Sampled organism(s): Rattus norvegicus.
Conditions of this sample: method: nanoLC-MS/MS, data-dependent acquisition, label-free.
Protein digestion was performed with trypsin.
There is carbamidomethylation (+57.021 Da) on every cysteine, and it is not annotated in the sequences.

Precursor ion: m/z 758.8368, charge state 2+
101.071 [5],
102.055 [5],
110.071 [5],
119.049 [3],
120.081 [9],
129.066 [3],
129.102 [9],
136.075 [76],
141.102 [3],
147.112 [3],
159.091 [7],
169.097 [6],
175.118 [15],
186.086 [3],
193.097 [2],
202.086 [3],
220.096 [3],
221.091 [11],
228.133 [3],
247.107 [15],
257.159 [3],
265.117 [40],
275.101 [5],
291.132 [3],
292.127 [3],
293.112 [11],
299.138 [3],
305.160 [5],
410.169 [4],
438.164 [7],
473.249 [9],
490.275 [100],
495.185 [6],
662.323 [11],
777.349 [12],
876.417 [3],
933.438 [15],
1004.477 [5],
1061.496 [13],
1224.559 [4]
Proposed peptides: {"EYYGAGVDGDPAFR": "99%"}
Calculated mass: 1515.6630 Da
Explained intensity: 87%
Residues whose order the peaks leave open: E1-Y2, G9-D10, P11-F13
Fragment assignments: 101.071: int(GA-CO), 102.055: a1, 120.081: imm. F, 129.066: int(GA), 136.075: imm. Y, 141.102: int(PA-CO), 169.097: int(PA), 175.118: y1, 186.086: int(GAG), 193.097: int(YG-CO), 221.091: int(YG), 228.133: int(AGV), 265.117: a2, 275.101: b2-H2O, 292.127: int(YGA), 293.112: b2, 305.160: y2-NH3, 438.164: b3-H2O, 473.249: y4-NH3, 490.275: y4, 495.185: b4-H2O, 662.323: y6, 777.349: y7, 876.417: y8, 933.438: y9, 1004.477: y10, 1061.496: y11, 1224.559: y12